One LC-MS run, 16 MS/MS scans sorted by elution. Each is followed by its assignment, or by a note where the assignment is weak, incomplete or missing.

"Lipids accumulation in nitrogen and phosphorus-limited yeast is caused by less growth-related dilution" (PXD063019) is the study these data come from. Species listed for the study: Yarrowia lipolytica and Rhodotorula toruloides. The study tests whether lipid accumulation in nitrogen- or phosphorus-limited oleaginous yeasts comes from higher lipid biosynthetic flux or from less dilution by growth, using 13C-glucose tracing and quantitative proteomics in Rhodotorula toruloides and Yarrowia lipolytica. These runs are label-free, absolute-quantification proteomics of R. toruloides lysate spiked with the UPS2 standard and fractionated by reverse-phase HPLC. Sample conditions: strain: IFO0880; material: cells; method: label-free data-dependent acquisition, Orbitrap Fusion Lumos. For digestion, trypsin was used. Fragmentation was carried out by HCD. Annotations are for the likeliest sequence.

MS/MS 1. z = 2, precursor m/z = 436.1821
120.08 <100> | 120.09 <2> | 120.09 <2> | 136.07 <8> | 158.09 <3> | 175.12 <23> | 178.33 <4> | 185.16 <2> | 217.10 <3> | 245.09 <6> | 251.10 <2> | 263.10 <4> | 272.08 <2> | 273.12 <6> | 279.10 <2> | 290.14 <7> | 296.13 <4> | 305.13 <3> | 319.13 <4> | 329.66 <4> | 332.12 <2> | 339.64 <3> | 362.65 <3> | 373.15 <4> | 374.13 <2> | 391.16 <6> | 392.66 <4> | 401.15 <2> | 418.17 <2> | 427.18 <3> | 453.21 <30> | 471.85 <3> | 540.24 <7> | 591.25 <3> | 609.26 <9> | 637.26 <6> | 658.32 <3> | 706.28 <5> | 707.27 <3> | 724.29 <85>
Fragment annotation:
m/z 175.12: y1
m/z 290.14: y2
m/z 453.21: y3
m/z 540.24: y4
m/z 609.26: y5
m/z 305.13: y5++
m/z 724.29: y6
m/z 362.65: y6++
m/z 263.10: b2
m/z 332.12: b3
m/z 158.09: y1-NH3
m/z 273.12: y2-NH3
m/z 591.25: y5-H2O
m/z 296.13: y5-H2O++
m/z 706.28: y6-H2O
m/z 707.27: y6-NH3
m/z 245.09: b2-H2O
m/z 401.15: b4-H2O
m/z 427.18: p-H2O++
m/z 251.10: internal SY
m/z 272.08: internal DS(-h2o)S
m/z 279.10: internal YD
m/z 120.08: imm F
m/z 136.07: imm Y
Putative peptide: FDS(-h2o)SYDR
ID confidence: 0.90
PTMs: dehydration on S3 | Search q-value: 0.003 | Measured neutral mass: 870.350 Da

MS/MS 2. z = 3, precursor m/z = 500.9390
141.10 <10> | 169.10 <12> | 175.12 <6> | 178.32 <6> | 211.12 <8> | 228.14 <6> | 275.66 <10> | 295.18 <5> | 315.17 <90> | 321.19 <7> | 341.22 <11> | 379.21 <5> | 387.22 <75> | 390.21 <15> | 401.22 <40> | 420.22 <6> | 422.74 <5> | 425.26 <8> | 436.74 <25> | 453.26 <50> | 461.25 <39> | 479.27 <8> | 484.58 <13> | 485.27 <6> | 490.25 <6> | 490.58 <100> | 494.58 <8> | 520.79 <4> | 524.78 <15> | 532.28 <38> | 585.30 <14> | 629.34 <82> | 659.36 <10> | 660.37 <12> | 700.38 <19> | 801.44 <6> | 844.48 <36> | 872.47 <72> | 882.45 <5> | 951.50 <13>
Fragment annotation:
m/z 175.12: y1
m/z 390.21: y4
m/z 461.25: y5
m/z 532.28: y6
m/z 629.34: y7
m/z 315.17: y7++
m/z 700.38: y8
m/z 951.50: y11
m/z 524.78: y12++
m/z 228.14: b2
m/z 453.26: b5
m/z 275.66: b6++
m/z 801.44: b9
m/z 401.22: b9++
m/z 872.47: b10
m/z 436.74: b10++
m/z 485.27: b11++
m/z 520.79: b12++
m/z 211.12: b2-NH3
m/z 425.26: a5
m/z 844.48: a10
m/z 141.10: internal AP-CO
m/z 169.10: internal AP
m/z 420.22: internal PGAPP
Putative peptide: ARPGAPPT(-h2o)AAPAAGSAR
ID confidence: 0.90
PTMs: dehydration on T8 | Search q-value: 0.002 | Measured neutral mass: 1499.795 Da

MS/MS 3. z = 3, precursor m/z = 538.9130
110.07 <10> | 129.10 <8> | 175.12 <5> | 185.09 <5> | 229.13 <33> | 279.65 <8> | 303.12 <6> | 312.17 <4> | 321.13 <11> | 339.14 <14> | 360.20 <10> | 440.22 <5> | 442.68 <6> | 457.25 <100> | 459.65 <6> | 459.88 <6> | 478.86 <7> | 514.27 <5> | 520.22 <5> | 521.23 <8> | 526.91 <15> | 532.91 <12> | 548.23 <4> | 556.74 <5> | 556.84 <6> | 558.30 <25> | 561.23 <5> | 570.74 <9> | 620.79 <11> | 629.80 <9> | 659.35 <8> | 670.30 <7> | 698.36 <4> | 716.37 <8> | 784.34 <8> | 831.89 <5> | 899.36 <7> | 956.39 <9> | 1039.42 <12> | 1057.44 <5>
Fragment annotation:
m/z 175.12: y1
m/z 360.20: y3
m/z 457.25: y4
m/z 229.13: y4++
m/z 558.30: y5
m/z 279.65: y5++
m/z 659.35: y6
m/z 716.37: y7
m/z 339.14: b3
m/z 670.30: b6
m/z 784.34: b7
m/z 899.36: b8
m/z 956.39: b9
m/z 1057.44: b10
m/z 440.22: y4-NH3
m/z 698.36: y7-H2O
m/z 629.80: y12-H2O++
m/z 321.13: b3-H2O
m/z 1039.42: b10-H2O
m/z 520.22: b10-H2O++
m/z 570.74: b11-H2O++
m/z 532.91: p-H2O+++
m/z 185.09: internal PS
m/z 561.23: internal PSFNN(deam)
m/z 110.07: imm H
Putative peptide: NSHPSFNN(deam)GTTPANR
ID confidence: 0.98
PTMs: deamidation on N8 | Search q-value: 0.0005 | Measured neutral mass: 1613.717 Da

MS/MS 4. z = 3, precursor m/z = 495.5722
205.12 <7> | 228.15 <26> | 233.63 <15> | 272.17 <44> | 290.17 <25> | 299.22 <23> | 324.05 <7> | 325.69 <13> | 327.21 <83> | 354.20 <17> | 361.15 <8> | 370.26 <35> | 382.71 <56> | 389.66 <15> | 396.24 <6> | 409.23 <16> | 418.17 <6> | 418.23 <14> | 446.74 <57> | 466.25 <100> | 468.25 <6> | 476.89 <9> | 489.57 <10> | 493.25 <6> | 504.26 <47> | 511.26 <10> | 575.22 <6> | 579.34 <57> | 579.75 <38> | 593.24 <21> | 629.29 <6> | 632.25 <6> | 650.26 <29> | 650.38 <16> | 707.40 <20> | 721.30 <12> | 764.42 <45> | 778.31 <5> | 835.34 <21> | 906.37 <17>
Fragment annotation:
m/z 272.17: y2
m/z 409.23: y3
m/z 205.12: y3++
m/z 466.25: y4
m/z 233.63: y4++
m/z 579.34: y5
m/z 290.17: y5++
m/z 650.38: y6
m/z 325.69: y6++
m/z 707.40: y7
m/z 354.20: y7++
m/z 764.42: y8
m/z 382.71: y8++
m/z 418.23: y9++
m/z 446.74: y10++
m/z 504.26: y11++
m/z 579.75: y12++
m/z 629.29: y13++
m/z 228.15: b2
m/z 327.21: b3
m/z 593.24: b5
m/z 650.26: b6
m/z 721.30: b7
m/z 361.15: b7++
m/z 778.31: b8
m/z 389.66: b8++
m/z 835.34: b9
m/z 418.17: b9++
m/z 906.37: b10
m/z 575.22: b5-H2O
m/z 632.25: b6-H2O
m/z 299.22: a3
m/z 489.57: p-H2O+++
m/z 324.05: internal C(triox)DG
Putative peptide: RAVC(triox)DGAGGALGHPR
ID confidence: 0.90
PTMs: trioxidation on C4 | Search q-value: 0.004 | Measured neutral mass: 1483.695 Da

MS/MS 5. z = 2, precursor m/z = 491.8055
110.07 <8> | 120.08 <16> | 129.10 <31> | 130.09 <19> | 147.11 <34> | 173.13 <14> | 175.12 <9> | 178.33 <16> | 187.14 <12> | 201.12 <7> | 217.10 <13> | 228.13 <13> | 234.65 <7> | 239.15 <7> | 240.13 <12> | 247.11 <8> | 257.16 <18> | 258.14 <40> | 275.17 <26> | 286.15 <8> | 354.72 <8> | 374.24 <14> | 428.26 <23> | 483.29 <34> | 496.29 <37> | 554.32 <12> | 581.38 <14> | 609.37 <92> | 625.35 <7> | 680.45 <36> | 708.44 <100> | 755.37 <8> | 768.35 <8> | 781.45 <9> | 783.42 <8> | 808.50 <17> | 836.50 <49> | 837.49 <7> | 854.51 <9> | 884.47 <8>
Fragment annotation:
m/z 147.11: y1
m/z 275.17: y2
m/z 374.24: y3
m/z 286.15: b2
m/z 496.29: b4
m/z 609.37: b5
m/z 708.44: b6
m/z 354.72: b6++
m/z 836.50: b7
m/z 129.10: y1-H2O
m/z 130.09: y1-NH3
m/z 257.16: y2-H2O
m/z 258.14: y2-NH3
m/z 808.50: y7-H2O
m/z 240.13: b4-NH3++
m/z 581.38: a5
m/z 680.45: a6
m/z 483.29: p-NH3++
m/z 228.13: internal VQ
Putative peptide: REPIIVQK
ID confidence: 0.98
PTMs: none | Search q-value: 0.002 | Measured neutral mass: 981.596 Da

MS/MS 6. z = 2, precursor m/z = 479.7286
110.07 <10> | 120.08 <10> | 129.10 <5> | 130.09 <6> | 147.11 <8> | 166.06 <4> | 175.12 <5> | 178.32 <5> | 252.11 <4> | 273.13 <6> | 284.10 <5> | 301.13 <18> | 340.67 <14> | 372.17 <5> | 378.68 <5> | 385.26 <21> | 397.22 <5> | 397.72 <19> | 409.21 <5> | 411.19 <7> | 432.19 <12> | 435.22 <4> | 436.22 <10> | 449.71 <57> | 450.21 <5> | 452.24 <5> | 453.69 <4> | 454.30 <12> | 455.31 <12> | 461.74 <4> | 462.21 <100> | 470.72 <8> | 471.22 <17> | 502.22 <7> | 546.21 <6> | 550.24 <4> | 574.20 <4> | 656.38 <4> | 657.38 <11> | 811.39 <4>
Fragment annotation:
m/z 175.12: y1
m/z 385.26: y3
m/z 340.67: y5++
m/z 435.22: b3
m/z 574.20: b4
m/z 546.21: a4
m/z 470.72: p-H2O++
m/z 471.22: p-NH3++
m/z 120.08: imm F
Putative peptide: FMRDPIR with an aluminium ion in place of three protons (+23.958 Da) (unlocalised)
ID confidence: 0.70
Measured neutral mass: 957.443 Da

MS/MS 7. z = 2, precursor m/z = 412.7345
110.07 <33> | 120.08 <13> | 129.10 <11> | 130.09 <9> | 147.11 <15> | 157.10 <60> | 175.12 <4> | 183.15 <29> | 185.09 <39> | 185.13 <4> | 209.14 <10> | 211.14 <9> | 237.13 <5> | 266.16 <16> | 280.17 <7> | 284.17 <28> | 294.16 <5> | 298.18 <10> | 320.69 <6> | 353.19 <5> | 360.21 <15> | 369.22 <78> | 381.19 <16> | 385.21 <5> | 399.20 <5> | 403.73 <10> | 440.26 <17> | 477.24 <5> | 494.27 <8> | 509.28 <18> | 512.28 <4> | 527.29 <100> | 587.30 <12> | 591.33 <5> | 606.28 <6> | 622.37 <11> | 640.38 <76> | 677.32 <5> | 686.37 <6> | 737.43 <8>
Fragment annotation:
m/z 147.11: y1
m/z 284.17: y2
m/z 440.26: y4
m/z 527.29: y5
m/z 640.38: y6
m/z 320.69: y6++
m/z 737.43: y7
m/z 369.22: y7++
m/z 185.09: b2
m/z 298.18: b3
m/z 385.21: b4
m/z 129.10: y1-H2O
m/z 130.09: y1-NH3
m/z 266.16: y2-H2O
m/z 509.28: y5-H2O
m/z 622.37: y6-H2O
m/z 360.21: y7-H2O++
m/z 280.17: b3-H2O
m/z 157.10: a2
m/z 403.73: p-H2O++
m/z 183.15: internal PI-CO
m/z 209.14: internal VH-CO
m/z 211.14: internal PI
m/z 237.13: internal VH
m/z 294.16: internal GVH
m/z 381.19: internal SGVH
m/z 591.33: internal PISGVH
m/z 110.07: imm H
Putative peptide: SPISGVHK
ID confidence: 0.99
PTMs: none | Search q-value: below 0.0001 | Measured neutral mass: 823.454 Da

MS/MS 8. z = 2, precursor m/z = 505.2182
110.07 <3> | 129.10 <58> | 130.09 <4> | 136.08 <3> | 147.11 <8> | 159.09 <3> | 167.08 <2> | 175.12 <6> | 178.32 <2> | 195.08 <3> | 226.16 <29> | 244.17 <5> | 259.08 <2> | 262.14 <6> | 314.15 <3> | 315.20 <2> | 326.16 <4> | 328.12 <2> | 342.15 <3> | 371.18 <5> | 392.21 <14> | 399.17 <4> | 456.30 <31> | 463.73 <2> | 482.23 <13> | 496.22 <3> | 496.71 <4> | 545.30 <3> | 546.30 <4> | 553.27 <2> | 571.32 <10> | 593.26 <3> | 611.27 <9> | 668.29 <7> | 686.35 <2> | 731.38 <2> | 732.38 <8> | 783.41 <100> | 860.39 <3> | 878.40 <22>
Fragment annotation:
m/z 147.11: y1
m/z 262.14: y2
m/z 482.23: y4
m/z 611.27: y5
m/z 668.29: y6
m/z 878.40: y8
m/z 342.15: b3
m/z 399.17: b4
m/z 129.10: y1-H2O
m/z 130.09: y1-NH3
m/z 593.26: y5-H2O
m/z 860.39: y8-H2O
m/z 314.15: a3
m/z 371.18: a4
m/z 496.71: p-NH3++
m/z 136.08: imm Y
Putative peptide: MN(-nh3)LGEGYDK
ID confidence: 0.75
Measured neutral mass: 1008.422 Da

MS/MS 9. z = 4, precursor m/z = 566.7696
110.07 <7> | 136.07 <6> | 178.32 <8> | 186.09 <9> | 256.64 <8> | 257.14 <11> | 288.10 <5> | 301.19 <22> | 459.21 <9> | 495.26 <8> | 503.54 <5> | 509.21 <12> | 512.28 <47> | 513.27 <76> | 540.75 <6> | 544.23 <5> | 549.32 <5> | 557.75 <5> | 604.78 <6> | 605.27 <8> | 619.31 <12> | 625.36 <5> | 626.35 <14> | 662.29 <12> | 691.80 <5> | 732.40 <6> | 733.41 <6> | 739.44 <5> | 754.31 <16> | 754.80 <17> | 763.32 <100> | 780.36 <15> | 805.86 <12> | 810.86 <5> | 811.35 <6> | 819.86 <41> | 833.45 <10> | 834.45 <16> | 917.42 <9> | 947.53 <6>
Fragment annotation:
m/z 301.19: y3
m/z 513.27: y5
m/z 257.14: y5++
m/z 626.35: y6
m/z 739.44: y7
m/z 544.23: b4
m/z 780.36: b6
m/z 917.42: b7
m/z 459.21: b7++
m/z 540.75: b8++
m/z 604.78: b9++
m/z 662.29: b10++
m/z 763.32: b12++
m/z 509.21: b12+++
m/z 819.86: b13++
m/z 754.31: b12-H2O++
m/z 754.80: b12-NH3++
m/z 810.86: b13-H2O++
m/z 811.35: b13-NH3++
m/z 110.07: imm H
m/z 136.07: imm Y
Putative peptide: EREEVHHYQDSDLLPN(deam)GPK
ID confidence: 0.95
PTMs: deamidation on N16 | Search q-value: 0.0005 | Measured neutral mass: 2263.049 Da

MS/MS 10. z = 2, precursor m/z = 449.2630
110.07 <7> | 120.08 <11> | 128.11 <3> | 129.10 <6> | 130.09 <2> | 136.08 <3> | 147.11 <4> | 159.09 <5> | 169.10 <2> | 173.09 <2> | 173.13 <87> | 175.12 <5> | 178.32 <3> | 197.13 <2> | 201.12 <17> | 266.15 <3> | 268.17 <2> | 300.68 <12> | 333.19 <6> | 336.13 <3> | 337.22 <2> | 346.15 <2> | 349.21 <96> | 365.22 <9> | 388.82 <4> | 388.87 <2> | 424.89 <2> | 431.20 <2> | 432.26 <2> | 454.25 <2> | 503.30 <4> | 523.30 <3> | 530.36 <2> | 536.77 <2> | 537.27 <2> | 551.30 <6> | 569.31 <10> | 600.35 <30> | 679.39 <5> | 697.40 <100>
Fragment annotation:
m/z 147.11: y1
m/z 333.19: y2
m/z 432.26: y3
m/z 503.30: y4
m/z 600.35: y5
m/z 300.68: y5++
m/z 697.40: y6
m/z 349.21: y6++
m/z 201.12: b2
m/z 129.10: y1-H2O
m/z 130.09: y1-NH3
m/z 173.13: a2
m/z 169.10: internal PA
m/z 197.13: internal VP
m/z 266.15: internal PPA
m/z 268.17: internal PAV
m/z 365.22: internal VPPA
m/z 454.25: internal PAVW
m/z 551.30: internal PPAVW
m/z 159.09: imm W
Putative peptide: TVPPAVWK
ID confidence: 0.99
PTMs: none | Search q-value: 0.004 | Measured neutral mass: 896.511 Da

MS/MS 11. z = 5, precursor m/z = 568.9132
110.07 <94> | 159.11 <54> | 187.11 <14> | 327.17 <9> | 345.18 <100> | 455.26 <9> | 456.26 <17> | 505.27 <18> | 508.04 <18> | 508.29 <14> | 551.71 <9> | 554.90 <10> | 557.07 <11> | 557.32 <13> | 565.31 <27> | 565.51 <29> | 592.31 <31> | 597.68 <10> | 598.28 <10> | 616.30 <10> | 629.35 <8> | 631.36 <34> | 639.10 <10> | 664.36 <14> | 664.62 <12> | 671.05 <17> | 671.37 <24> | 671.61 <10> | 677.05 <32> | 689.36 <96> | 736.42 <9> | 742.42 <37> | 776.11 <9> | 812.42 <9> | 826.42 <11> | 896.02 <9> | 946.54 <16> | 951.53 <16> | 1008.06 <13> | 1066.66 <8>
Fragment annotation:
m/z 505.27: y4
m/z 592.31: y5
m/z 689.36: y6
m/z 345.18: y6++
m/z 826.42: y7
m/z 896.02: y16++
m/z 597.68: y16+++
m/z 946.54: y17++
m/z 631.36: y17+++
m/z 677.05: y18+++
m/z 742.42: y20+++
m/z 776.11: y21+++
m/z 187.11: b2
m/z 327.17: b4
m/z 616.30: b7
m/z 812.42: b9
m/z 951.53: b19++
m/z 1008.06: b20++
m/z 598.28: b7-H2O
m/z 159.11: a2
m/z 565.31: p-H2O^5
m/z 565.51: p-NH3^5
m/z 110.07: imm H
Putative peptide: SVT(-h2o)GTSTPVHTATTRPLVLLHPSTQTR
ID confidence: 0.25
Other contenders: SVTGT(-h2o)STPVHTATTRPLVLLHPSTQTR - 0.05; SVTGTST(-h2o)PVHTATTRPLVLLHPSTQTR - 0.05
Measured neutral mass: 2839.530 Da

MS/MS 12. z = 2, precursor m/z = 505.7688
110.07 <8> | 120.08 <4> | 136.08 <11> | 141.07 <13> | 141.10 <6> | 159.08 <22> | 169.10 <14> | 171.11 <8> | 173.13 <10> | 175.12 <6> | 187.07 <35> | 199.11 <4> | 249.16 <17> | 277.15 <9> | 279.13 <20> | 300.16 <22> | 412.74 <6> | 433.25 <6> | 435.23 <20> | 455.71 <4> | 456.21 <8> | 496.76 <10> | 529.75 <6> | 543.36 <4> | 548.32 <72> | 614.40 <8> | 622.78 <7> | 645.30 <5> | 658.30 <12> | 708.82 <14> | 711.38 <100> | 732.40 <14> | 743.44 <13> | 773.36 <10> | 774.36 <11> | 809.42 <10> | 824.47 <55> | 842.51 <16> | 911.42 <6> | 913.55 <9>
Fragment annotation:
m/z 279.13: y2
m/z 435.23: y3
m/z 548.32: y4
m/z 711.38: y5
m/z 824.47: y6
m/z 412.74: y6++
m/z 187.07: b2
m/z 300.16: b3
m/z 732.40: b6
m/z 159.08: a2
m/z 496.76: p-H2O++
m/z 249.16: internal LY-CO
m/z 277.15: internal LY
m/z 433.25: internal YLR
m/z 136.08: imm Y
Putative peptide: GELYLRPY
ID confidence: 0.99
PTMs: none | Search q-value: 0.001 | Measured neutral mass: 1009.523 Da

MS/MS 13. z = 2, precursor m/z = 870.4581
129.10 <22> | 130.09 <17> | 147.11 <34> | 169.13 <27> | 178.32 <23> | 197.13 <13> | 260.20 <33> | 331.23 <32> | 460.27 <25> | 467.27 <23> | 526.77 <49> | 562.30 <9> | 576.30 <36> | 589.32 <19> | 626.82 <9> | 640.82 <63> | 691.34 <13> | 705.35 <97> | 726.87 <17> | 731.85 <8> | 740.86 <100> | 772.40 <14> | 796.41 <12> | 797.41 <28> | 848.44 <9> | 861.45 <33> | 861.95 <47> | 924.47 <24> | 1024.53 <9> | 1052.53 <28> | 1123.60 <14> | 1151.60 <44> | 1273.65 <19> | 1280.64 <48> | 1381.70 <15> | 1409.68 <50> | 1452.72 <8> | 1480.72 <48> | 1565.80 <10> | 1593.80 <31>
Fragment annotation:
m/z 147.11: y1
m/z 260.20: y2
m/z 331.23: y3
m/z 460.27: y4
m/z 589.32: y5
m/z 1273.65: y11
m/z 772.40: y14++
m/z 197.13: b2
m/z 467.27: b5
m/z 796.41: b8
m/z 924.47: b9
m/z 1052.53: b10
m/z 526.77: b10++
m/z 1151.60: b11
m/z 576.30: b11++
m/z 1280.64: b12
m/z 640.82: b12++
m/z 1409.68: b13
m/z 705.35: b13++
m/z 1480.72: b14
m/z 740.86: b14++
m/z 1593.80: b15
m/z 797.41: b15++
m/z 129.10: y1-H2O
m/z 130.09: y1-NH3
m/z 731.85: b14-H2O++
m/z 169.13: a2
m/z 1024.53: a10
m/z 1123.60: a11
m/z 1381.70: a13
m/z 1452.72: a14
m/z 1565.80: a15
m/z 861.45: p-H2O++
m/z 861.95: p-NH3++
Putative peptide: PVGGRPTMQQVEEALK
ID confidence: 0.99
PTMs: none | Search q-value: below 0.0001 | Measured neutral mass: 1738.902 Da

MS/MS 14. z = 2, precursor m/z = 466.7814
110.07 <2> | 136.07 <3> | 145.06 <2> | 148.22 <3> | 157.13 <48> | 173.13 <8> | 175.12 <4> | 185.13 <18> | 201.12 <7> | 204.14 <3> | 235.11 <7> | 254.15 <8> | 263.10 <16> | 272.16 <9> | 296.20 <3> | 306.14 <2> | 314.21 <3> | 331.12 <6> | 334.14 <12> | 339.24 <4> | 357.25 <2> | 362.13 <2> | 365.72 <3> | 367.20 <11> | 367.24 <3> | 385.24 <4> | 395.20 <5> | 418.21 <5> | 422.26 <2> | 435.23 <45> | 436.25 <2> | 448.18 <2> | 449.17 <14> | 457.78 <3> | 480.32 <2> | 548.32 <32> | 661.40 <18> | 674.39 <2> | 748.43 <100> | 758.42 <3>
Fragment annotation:
m/z 175.12: y1
m/z 435.23: y3
m/z 548.32: y4
m/z 661.40: y5
m/z 748.43: y6
m/z 185.13: b2
m/z 272.16: b3
m/z 385.24: b4
m/z 418.21: y3-NH3
m/z 365.72: y6-H2O++
m/z 422.26: y7-H2O++
m/z 254.15: b3-H2O
m/z 480.32: b5-H2O
m/z 157.13: a2
m/z 357.25: a4
m/z 457.78: p-H2O++
m/z 173.13: internal LS-CO
m/z 201.12: internal LS
m/z 296.20: internal LSL-H2O
m/z 314.21: internal LSL
m/z 136.07: imm Y
Putative peptide: ALSLLPYR
ID confidence: 0.99
PTMs: none | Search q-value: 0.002 | Measured neutral mass: 931.548 Da

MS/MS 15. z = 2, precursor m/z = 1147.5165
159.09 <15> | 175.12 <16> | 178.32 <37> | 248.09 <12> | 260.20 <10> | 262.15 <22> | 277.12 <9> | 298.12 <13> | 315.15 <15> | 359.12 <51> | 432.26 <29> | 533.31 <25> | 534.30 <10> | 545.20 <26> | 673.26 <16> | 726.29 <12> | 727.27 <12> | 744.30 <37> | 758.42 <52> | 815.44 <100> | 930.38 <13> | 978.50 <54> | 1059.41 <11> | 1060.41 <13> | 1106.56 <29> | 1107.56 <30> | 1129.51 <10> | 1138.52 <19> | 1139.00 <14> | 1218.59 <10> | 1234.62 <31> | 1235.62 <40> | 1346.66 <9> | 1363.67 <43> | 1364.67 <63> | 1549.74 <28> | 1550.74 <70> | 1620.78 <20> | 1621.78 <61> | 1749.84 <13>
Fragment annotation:
m/z 175.12: y1
m/z 262.15: y2
m/z 432.26: y4
m/z 533.31: y5
m/z 758.42: y8
m/z 815.44: y9
m/z 978.50: y10
m/z 1106.56: y11
m/z 1234.62: y12
m/z 1363.67: y13
m/z 1549.74: y14
m/z 1620.78: y15
m/z 359.12: b3
m/z 545.20: b4
m/z 673.26: b5
m/z 744.30: b6
m/z 930.38: b7
m/z 1059.41: b8
m/z 726.29: b6-H2O
m/z 727.27: b6-NH3
m/z 315.15: internal QW
m/z 159.09: imm W
m/z 1060.41: b8 isotope
m/z 1107.56: y11 isotope
m/z 1235.62: y12 isotope
m/z 1364.67: y13 isotope
m/z 1550.74: y14 isotope
m/z 1621.78: y15 isotope
Putative peptide: DDQWQAWEQQYGPGATGLSR picked at isotope +1
ID confidence: 0.99
PTMs: none | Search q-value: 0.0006 | Measured neutral mass: 2293.018 Da (M+1 peak)

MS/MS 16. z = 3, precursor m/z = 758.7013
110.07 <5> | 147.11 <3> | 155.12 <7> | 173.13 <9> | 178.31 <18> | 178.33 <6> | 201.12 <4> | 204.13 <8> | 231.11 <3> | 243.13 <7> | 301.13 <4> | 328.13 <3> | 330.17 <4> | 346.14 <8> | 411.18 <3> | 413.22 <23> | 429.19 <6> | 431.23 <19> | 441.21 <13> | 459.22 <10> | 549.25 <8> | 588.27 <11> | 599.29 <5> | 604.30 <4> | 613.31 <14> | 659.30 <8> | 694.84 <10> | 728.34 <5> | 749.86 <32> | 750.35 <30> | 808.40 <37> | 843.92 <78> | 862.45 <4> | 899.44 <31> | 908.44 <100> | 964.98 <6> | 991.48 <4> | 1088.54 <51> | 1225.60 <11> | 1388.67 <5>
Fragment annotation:
m/z 147.11: y1
m/z 204.13: y2
m/z 549.25: y5
m/z 862.45: y8
m/z 1088.54: y10
m/z 1225.60: y11
m/z 613.31: y11++
m/z 1388.67: y12
m/z 694.84: y12++
m/z 808.40: y14++
m/z 843.92: y15++
m/z 908.44: y16++
m/z 964.98: y17++
m/z 346.14: b3
m/z 459.22: b4
m/z 588.27: b5
m/z 659.30: b6
m/z 604.30: y11-H2O++
m/z 749.86: y13-H2O++
m/z 899.44: y16-H2O++
m/z 328.13: b3-H2O
m/z 441.21: b4-H2O
m/z 231.11: a2
m/z 431.23: a4
m/z 173.13: internal SI-CO
m/z 201.12: internal SI
m/z 243.13: internal IE
m/z 301.13: internal YH
m/z 330.17: internal SIE
m/z 429.19: internal QYH
m/z 110.07: imm H
Putative peptide: (pyro)-EFSIEAVQYHPESILSEEGK
ID confidence: 0.70
Measured neutral mass: 2273.082 Da